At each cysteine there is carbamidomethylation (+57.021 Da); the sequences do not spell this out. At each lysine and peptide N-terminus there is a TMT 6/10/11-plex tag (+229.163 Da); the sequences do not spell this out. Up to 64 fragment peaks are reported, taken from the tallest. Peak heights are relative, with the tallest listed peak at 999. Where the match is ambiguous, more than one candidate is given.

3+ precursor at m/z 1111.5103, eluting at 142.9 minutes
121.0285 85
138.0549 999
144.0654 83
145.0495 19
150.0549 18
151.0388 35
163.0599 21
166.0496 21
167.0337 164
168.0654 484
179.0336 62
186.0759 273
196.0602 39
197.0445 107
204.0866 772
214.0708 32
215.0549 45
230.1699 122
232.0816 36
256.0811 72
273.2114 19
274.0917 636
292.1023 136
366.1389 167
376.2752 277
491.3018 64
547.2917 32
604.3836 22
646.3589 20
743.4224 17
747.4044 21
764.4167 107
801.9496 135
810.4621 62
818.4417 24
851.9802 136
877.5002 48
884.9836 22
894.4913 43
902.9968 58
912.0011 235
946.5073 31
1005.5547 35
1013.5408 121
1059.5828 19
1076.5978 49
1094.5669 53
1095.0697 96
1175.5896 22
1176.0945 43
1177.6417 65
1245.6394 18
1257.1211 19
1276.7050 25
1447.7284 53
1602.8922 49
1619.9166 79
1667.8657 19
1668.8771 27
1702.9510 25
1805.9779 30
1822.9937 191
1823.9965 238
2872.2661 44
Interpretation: N(HexNAc3Hex5NeuAc1)VTAQICIDK picked at isotope +2 90%
PTMs: an N-glycan of composition HexNAc3Hex5NeuAc1 on N1
Formula: C129[13C]8H230N20[15N]2O69S
Monoisotopic mass: 3329.5095 Da
Matched intensity: 78%
Bonds covered: 9 of 9
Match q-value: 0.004
From protein: Collagen alpha-1(VI) chain (COL6A1, P12109)
Position in protein: 804-813
Taxon: Homo sapiens
Precursor neutral mass: 3331.509 Da (M+2 peak)
Annotation: y1 (376.2752), y2 (491.3018), y3 (604.3836), y4 (764.4167), y5 (877.5002), y6 (1005.5547), y7 (1076.5978), y8 (1177.6417), y9 (1276.7050), b5 (743.4224), HexNAc fragment oxonium (138.0549), HexNAc fragment oxonium (144.0654), HexNAc-2H2O oxonium (168.0654), HexNAc-H2O oxonium (186.0759), HexNAc oxonium (204.0866), NeuAc-H2O oxonium (274.0917), NeuAc oxonium (292.1023), HexHexNAc oxonium (366.1389), Y0++ (810.4621), Y1++ (912.0011), Y2++ (1013.5408), Y3++ (1094.5669), Y4++ (1175.5896), Y0 (1619.9166), Y1 (1822.9937), intact tag (230.1699), Y3++ isotope (1095.0697), Y4++ isotope (1176.0945), Y1 isotope (1823.9965)

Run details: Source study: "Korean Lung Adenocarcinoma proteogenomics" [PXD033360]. Sample organism: Homo sapiens. Recorded for this sample: material: lung tissue; clinical group: never-smoker lung adenocarcinoma without EGFR or ALK alteration; extract: tryptic peptides, high-pH reversed-phase fraction, global proteome; fraction: 15. Digestion protease: trypsin. Precursors were fragmented using HCD; instrument: Q Exactive.